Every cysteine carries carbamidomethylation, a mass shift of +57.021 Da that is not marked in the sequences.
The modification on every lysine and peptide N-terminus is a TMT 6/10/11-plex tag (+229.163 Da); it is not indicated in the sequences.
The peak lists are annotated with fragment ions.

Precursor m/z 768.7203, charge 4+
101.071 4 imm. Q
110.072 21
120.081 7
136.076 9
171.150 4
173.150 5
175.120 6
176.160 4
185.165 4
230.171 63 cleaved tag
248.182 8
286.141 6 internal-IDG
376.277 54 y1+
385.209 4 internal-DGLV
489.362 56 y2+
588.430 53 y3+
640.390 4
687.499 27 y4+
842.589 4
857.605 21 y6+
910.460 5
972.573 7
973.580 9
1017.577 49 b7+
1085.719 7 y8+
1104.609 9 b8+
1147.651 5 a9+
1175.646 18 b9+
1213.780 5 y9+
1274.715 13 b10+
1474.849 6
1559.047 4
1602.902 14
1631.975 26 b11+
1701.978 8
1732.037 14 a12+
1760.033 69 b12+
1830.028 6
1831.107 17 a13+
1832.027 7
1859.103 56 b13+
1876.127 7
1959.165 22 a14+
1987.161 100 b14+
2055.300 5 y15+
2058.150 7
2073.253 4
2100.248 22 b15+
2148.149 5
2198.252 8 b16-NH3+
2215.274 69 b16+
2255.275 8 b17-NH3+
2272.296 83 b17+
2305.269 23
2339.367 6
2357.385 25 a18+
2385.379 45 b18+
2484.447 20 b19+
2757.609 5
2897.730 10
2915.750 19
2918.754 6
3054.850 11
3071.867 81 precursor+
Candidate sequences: {"GKGGSGDSAVKQVQIDGLVVLK": "99%"}
Elemental formula: C125[13C]16H243N31[15N]4O39 | Protein match: Eukaryotic translation initiation factor 3 subunit H (EIF3H, O15372) | Measured neutral mass: 3070.852 Da | Residues the ladder does not order: G1-D7

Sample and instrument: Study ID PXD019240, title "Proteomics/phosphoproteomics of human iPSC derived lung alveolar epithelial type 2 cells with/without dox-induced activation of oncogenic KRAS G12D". The sample analysed here came from Homo sapiens. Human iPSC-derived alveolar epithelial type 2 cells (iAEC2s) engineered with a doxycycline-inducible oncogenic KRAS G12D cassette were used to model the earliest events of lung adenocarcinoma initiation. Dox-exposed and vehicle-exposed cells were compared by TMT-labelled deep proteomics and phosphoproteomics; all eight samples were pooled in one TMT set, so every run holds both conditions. Recorded for this sample: strain: iPSC line with NKX2-1 GFP and SFTPC tdTomato reporters; material: iPSC-derived alveolar epithelial type 2 cells; genotype: doxycycline-inducible KRAS G12D in AAVS1; extract: whole proteome; tmt mix: doxycycline vs vehicle. Proteins were cut into peptides with trypsin. The instrument in this experiment was Q Exactive HF-X. These are deconvoluted peaks, so an ion of higher charge, the precursor included, can appear at its 1+ m/z.